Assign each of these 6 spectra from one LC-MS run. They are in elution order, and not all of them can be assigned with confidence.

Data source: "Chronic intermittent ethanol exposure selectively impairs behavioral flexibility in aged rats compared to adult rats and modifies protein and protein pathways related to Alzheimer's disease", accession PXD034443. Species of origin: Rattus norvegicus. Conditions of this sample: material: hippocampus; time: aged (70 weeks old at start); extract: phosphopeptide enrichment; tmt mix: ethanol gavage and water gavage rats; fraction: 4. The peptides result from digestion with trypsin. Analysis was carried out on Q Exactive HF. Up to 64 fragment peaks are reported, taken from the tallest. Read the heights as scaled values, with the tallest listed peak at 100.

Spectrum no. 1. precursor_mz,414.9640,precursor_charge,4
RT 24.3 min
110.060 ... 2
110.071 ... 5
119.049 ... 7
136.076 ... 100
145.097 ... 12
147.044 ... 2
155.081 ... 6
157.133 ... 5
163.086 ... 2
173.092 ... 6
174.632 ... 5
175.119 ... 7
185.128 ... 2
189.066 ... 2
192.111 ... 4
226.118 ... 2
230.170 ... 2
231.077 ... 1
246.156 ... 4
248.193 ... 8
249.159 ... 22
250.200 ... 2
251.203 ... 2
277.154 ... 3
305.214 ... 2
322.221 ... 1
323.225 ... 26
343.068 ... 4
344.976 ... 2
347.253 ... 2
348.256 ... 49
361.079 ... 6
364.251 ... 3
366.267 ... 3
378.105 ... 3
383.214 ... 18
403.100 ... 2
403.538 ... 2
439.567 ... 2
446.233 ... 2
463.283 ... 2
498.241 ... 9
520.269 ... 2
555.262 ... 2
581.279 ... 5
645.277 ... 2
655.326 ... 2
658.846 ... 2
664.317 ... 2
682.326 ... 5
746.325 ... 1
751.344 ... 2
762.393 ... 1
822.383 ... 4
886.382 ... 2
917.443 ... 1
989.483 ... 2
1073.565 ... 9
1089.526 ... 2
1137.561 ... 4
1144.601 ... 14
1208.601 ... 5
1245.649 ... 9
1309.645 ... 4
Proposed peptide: (tmtpro)-YLATASTM(ox)DHAR (near certain, 99%)
Monoisotopic mass: 1655.8262 Da; Error: +0.4 ppm; Protein's organism: Rattus norvegicus
Fragment assignments: immonium Y 136.076, y3 383.214, y4 498.241, y1 175.119, immonium H 110.071, y5-64 581.279, y6-64 682.326, y3^2+ 192.111, y2 246.156, y5 645.277, tag ion 305.214, y8-18 886.382, y6 746.325

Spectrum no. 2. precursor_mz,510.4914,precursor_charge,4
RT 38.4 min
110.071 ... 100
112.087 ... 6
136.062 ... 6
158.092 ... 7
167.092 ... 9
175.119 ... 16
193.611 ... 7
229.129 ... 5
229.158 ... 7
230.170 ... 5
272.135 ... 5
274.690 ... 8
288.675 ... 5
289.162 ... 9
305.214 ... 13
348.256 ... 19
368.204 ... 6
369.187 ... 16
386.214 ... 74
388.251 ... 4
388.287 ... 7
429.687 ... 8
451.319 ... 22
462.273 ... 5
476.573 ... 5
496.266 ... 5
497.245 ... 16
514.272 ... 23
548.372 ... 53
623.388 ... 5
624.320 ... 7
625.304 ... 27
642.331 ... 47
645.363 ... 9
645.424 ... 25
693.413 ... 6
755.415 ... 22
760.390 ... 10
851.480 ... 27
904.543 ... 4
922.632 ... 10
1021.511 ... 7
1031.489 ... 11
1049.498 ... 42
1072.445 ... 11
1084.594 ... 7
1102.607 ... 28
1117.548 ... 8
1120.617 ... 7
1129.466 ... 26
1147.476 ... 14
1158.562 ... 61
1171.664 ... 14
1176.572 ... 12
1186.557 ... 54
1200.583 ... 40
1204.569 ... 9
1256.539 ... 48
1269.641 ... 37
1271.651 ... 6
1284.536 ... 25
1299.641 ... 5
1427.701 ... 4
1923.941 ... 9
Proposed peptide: (tmtpro)-RDS(ph)DMTGHIQQPGGR (near certain, 99%)
Monoisotopic mass: 2037.9376 Da; Error: -0.6 ppm; Protein's organism: Rattus norvegicus
Fragment assignments: immonium H 110.071, y4 386.214, b8-98 1186.557, a8 1256.539, y6 642.331, b7-98 1049.498, y6-17 625.304, b7-18 1129.466, b8 1284.536, y5 514.272, y7 755.415, y1 175.119, y4-17 369.187, y5-17 497.245, b7 1147.476, tag ion 305.214, b6-18 1072.445, b4-98 760.390, y3 289.162, b3-98 645.363, b4^2+ 429.687, y4^2+ 193.611, y1-17 158.092, y4-18 368.204, immonium R-17 112.087, b9-98 1299.641, b2^2+ 288.675, y3-17 272.135, b10-98 1427.701

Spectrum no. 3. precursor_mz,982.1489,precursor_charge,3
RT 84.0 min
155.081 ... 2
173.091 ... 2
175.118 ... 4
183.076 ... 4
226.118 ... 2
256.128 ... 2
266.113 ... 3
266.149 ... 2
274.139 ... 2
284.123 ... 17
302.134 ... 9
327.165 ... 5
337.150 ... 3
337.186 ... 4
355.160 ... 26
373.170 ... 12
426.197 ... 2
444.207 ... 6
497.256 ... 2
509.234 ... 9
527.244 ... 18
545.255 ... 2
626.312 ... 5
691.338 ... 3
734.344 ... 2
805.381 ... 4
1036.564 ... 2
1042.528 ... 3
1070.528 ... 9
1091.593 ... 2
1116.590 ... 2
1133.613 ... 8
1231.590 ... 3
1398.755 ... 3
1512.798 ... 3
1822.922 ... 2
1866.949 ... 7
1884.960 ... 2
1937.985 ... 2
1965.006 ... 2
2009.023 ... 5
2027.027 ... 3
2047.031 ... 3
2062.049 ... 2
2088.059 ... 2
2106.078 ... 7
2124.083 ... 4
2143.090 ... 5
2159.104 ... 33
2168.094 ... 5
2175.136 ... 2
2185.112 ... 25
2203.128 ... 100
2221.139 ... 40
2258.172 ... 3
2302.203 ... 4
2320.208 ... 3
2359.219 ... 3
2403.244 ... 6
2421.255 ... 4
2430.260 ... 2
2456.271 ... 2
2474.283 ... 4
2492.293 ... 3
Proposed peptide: (ac)-SATAATVPPAAPAGEGGPPAPPPNLTS(ph)NRR (toss-up, 60%); or (ac)-SATAATVPPAAPAGEGGPPAPPPNLT(ph)SNRR (long shot, 30%)
The site of the modification is ambiguous.
Protein's organism: Rattus norvegicus
Fragment assignments under the best match: y23-98 2203.128, b4-18 355.160, b6-18 527.244, b3-18 284.123, b4 373.170, b3 302.134, y10-98 1133.613, y22-98 2106.078, y19-98 1866.949, y25-98 2403.244, b5 444.207, b7-18 626.312, y21-98 2009.023, internal PPAA 337.186, y26-98 2474.283, y24-98 2302.203, b2-18 183.076, y1 175.118, y10 1231.590, y15-98 1512.798, y12-18^2+ 691.338, y13-98 1398.755, internal GP 155.081, b5-18 426.197, internal PAG 226.118, b6 545.255, internal PPA 266.149, a3 274.139, a2 173.091, y20-98 1937.985, y9-98 1036.564

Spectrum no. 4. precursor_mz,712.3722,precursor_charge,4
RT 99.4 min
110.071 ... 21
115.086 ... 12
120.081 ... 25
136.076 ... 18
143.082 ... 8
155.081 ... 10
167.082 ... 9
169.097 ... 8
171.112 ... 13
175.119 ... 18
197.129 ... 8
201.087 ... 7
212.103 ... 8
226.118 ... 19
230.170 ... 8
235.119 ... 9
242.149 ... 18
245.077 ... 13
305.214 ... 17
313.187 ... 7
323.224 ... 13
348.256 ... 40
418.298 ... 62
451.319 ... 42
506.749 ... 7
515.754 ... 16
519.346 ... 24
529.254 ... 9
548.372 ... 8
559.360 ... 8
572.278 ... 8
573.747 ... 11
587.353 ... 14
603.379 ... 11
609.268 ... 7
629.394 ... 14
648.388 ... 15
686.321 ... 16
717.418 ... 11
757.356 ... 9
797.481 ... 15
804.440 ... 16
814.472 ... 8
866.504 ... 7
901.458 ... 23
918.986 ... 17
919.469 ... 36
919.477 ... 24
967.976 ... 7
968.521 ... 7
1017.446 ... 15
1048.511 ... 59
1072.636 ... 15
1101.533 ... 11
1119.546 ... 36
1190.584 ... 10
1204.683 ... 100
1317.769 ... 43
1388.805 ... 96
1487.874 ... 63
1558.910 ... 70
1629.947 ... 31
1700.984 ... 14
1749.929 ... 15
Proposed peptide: (tmtpro)-LTES(ph)SDEAAAVALPEEELK(tmtpro)R (toss-up, 60%); or (tmtpro)-LTESS(ph)DEAAAVALPEEELK(tmtpro)R (long shot, 35%)
The site of the modification is ambiguous.
Protein's organism: Rattus norvegicus
Fragment assignments under the best match: y7 1204.683, y9 1388.805, y11 1558.910, y10 1487.874, b1 418.298, b7-98 1048.511, y8 1317.769, b8-98 1119.546, b6-98 919.469, y12 1629.947, b2 519.346, y1 175.119, internal AAV 242.149, tag ion 305.214, b5-98 804.440, b3 648.388, b6 1017.446, y13 1700.984, internal AV 171.112, internal DE 245.077, internal AA-28 115.086, b9-98 1190.584, internal AA 143.082, internal AAAV 313.187, internal EA 201.087

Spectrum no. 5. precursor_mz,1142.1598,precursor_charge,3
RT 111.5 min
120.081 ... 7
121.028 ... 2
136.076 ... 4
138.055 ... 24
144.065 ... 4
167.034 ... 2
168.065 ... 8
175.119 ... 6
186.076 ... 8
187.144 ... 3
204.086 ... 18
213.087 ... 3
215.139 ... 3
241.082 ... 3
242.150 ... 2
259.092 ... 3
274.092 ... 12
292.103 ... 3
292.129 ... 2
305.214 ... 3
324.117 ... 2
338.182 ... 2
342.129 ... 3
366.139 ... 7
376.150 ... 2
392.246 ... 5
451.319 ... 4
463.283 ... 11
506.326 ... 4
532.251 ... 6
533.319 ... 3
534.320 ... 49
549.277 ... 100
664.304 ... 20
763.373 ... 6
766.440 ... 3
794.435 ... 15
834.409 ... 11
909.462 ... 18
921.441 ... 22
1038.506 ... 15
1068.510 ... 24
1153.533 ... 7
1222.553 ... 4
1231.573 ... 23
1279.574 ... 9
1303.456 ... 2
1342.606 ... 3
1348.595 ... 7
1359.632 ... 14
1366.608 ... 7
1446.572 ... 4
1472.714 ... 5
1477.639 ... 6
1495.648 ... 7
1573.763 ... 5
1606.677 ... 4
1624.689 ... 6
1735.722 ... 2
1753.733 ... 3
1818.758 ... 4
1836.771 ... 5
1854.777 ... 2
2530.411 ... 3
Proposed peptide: (tmtpro)-SAAPYDEDS(ph)GSEEETLQYFSAVDPNYR (very likely, 90%); or (tmtpro)-SAAPYDEDSGS(ph)EEETLQYFSAVDPNYR (long shot, 5%)
The site of the modification is ambiguous.
Monoisotopic mass: 3423.4629 Da; Error: -1.5 ppm; Protein's organism: Rattus norvegicus
Fragment assignments under the best match: y4 549.277, b3 534.320, y9 1068.510, y10 1231.573, y8 921.441, y5 664.304, b6 909.462, b7 1038.506, b5 794.435, y11 1359.632, y7 834.409, b2 463.283, b10-98 1279.574, b11-98 1366.608, immonium F 120.081, b8 1153.533, b12-98 1495.648, y1 175.119, b13-98 1624.689, y6 763.373, y4-17 532.251, y12 1472.714, b1 392.246, y13 1573.763, immonium Y 136.076, b9-98 1222.553, a3 506.326, b11-18 1446.572, internal TL-28 187.144, y11-17 1342.606, internal DP 213.087, internal EE-18 241.082, b14-98 1753.733, internal EE 259.092, a5 766.440, tag ion 305.214, internal TL 215.139, internal LQ 242.150, internal PYD 376.150, internal QY 292.129, b15-98 1854.777, y2 338.182

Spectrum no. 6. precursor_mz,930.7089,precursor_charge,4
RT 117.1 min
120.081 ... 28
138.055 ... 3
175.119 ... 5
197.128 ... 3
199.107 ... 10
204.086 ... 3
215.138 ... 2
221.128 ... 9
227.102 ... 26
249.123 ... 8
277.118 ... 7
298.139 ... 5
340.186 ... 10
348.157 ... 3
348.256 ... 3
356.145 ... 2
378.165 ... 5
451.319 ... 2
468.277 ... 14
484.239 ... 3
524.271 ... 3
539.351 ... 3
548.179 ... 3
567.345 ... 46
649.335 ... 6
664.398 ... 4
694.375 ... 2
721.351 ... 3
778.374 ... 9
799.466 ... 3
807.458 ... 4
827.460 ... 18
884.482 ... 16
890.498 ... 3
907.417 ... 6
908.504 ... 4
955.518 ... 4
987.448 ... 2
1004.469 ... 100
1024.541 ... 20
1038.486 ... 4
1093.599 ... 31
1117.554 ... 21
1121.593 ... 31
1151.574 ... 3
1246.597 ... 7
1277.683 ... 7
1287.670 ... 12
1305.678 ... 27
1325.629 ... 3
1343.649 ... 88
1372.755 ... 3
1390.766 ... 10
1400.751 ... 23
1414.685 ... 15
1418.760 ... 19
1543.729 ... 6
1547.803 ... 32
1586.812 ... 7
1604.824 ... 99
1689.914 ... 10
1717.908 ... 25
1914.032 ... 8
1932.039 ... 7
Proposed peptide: (tmtpro)-YVPYGAS(ph)PPSLEGLITFEAPELPEETLMER (very likely, 95%)
Monoisotopic mass: 3718.8054 Da; Error: +0.3 ppm; Protein's organism: Rattus norvegicus
Fragment assignments: y8 1004.469, b13-98 1604.824, y11 1343.649, b2 567.345, b12-98 1547.803, b8-98 1121.593, immonium F 120.081, b10-98 1305.678, internal PE 227.102, b14-98 1717.908, y9 1117.554, b7-98 1024.541, b11-98 1418.760, b4 827.460, b5 884.482, y12 1414.685, b1 468.277, internal PE-28 199.107, internal PEL 340.186, internal TF-28 221.128, y6 778.374, internal TF 249.123, internal FE 277.118, y10 1246.597, b16-98 1932.039, y7 907.417, y5 649.335, y13 1543.729, y1 175.119, internal TFE 378.165, internal EAP 298.139, b6 955.518, b3 664.398, internal VP 197.128, a4 799.466, y11-18 1325.629, internal PSLEG 484.239, internal PPSLE 524.271, a2 539.351, internal FEA 348.157, internal IT 215.138, y8-17 987.448, internal PEE 356.145